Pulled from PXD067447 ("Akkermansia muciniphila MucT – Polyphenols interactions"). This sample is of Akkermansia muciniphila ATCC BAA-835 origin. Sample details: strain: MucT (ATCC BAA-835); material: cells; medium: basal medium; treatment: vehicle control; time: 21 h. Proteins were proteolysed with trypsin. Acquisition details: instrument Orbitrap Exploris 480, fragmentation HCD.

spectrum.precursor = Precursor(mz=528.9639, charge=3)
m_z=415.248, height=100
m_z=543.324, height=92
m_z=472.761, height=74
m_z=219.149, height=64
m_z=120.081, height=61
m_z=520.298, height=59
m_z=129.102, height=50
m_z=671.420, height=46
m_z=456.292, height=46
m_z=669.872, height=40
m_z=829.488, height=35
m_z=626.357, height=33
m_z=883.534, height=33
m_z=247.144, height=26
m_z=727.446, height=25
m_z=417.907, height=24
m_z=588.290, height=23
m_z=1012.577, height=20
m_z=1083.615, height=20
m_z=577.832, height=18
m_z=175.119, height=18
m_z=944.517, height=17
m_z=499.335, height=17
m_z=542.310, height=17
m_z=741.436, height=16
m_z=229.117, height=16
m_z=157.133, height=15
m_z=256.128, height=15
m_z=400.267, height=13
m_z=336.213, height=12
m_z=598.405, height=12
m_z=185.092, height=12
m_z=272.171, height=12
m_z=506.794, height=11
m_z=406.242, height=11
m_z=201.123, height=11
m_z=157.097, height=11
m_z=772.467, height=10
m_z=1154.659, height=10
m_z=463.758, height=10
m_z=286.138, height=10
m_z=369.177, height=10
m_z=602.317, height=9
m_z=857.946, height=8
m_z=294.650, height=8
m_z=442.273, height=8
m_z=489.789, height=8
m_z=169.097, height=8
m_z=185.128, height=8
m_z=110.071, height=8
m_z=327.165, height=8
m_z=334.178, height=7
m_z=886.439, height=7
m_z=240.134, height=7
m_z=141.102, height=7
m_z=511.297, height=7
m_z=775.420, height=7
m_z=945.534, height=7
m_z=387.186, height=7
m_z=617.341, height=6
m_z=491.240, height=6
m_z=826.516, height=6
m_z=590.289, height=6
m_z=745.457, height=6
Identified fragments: y1 at 175.119, y2 at 272.171, y3 at 400.267, y4 at 499.335, y5 at 598.405, y6 at 727.446, y7 at 826.516, y8 at 883.534, y8^2 at 442.273, y9 at 1012.577, y9^2 at 506.794, y10 at 1083.615, y10^2 at 542.310, y11 at 1154.659, y11^2 at 577.832, y12^2 at 626.357, y12^3 at 417.907, y13^2 at 669.872, b2 at 247.144, b3 at 334.178, a2 at 219.149, int(PAA) at 240.134, int(SPA) at 256.128, int(EGV) at 286.138, int(SPAA) at 327.165, int(PAAE) at 369.177, imm. F at 120.081
Possible peptides: {"FVSPAAEGVEVVKPR": "99%"}
Molecular formula: C72H117N19O21 | Precursor mass error: +1.7 ppm | Share of listed intensity explained: 41% | Bond coverage: 13 of 14 | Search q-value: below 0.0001 | Protein: Uncharacterized protein (Amuc_0126, B2ULS6) | Location: 33-47 | Neutral mass: 1583.870 Da | Order not fixed by the main ion series: F1-V2